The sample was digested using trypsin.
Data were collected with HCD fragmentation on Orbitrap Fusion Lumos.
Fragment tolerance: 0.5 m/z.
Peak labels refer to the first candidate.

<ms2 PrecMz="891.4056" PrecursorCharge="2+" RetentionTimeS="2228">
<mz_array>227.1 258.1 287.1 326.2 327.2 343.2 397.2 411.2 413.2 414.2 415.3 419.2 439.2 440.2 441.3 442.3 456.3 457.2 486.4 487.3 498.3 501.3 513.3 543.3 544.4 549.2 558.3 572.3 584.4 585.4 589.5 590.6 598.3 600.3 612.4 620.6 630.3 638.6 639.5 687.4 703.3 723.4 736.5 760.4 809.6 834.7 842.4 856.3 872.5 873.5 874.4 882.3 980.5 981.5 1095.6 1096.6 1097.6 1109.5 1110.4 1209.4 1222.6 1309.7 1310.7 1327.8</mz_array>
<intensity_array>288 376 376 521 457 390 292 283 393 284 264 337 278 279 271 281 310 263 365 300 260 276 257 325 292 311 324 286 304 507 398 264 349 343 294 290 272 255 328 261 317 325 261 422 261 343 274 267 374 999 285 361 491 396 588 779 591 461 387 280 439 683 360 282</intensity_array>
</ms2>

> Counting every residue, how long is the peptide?
16 residues long.

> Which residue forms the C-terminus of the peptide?
K, lysine.

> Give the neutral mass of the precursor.
1780.797 Da, where the mass equals 2 times (m/z − 1.00728).

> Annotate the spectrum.
589.5 y5; 736.5 y6; 980.5 y8; 1109.5 y9; 1222.6 y10; 1309.7 y11; 258.1 b3; 442.3 y4-H2O; 572.3 y5-NH3; 882.3 p-H2O^2+; 1110.4 y9 13C; 1310.7 y11 13C

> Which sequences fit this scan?
AGENTSLEDEFEALEK [99%]

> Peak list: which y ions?
y5, y6, y8, y9, y10 and y11.